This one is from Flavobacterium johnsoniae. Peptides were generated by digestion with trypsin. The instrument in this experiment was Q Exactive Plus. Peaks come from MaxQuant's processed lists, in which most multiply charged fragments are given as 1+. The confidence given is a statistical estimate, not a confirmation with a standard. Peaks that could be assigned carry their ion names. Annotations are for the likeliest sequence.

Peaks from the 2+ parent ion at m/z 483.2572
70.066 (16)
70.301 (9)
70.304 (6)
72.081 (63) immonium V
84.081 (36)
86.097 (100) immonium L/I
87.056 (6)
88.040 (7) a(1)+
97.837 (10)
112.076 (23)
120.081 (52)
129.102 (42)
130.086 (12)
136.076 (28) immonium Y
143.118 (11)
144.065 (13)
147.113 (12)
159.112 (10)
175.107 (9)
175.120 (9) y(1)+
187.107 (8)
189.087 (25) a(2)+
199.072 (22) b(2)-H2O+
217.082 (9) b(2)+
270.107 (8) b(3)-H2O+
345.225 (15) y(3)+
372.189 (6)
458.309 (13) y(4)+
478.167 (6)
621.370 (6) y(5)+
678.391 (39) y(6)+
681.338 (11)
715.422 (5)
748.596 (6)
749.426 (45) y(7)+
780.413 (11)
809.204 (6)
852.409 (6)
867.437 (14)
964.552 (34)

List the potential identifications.
DTAGYLAVR, probability 0.99

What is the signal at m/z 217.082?
At m/z 217.082: b(2)+, corresponding to the first 2 residues (DT), charge 1+.

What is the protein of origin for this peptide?
Polyphosphate kinase (ppk, A0A1M5IBI1), residues 153 to 161.